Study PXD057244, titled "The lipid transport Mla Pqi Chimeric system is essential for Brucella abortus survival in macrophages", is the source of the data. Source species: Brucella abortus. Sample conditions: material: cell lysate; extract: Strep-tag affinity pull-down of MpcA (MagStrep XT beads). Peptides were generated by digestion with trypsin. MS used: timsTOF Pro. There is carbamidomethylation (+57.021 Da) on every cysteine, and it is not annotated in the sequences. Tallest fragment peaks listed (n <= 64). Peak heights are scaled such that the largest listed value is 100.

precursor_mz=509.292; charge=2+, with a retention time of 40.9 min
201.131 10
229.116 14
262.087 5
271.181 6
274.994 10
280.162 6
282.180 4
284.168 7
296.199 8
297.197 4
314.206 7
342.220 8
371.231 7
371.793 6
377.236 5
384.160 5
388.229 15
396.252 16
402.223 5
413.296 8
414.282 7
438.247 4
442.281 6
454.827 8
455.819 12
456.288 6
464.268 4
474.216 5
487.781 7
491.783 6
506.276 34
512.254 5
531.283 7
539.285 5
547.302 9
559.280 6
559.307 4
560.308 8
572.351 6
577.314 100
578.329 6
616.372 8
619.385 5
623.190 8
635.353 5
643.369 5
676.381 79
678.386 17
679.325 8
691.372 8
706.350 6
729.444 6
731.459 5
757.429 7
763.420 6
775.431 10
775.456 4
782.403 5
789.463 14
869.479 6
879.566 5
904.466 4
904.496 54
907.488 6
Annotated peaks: 229.12 = b2; 271.18 = y2-NH3; 314.21 = a3; 371.23 = internal-LVAS; 402.22 = y3-NH3; 506.28 = y4; 559.31 = y5-H2O; 577.31 = y5; 676.38 = y6; 789.46 = y7; 904.50 = y8
First choice: LN[Deamidated]LVASMIR, 99%
Mods: deamidation on N2 | Intensity explained: 47% | Bond coverage: 5 of 8 | From protein: Large ribosomal subunit protein uL22 (rplV, Q57CR3) | Organism: Brucella abortus | Order not fixed by the main ion series: S6-R9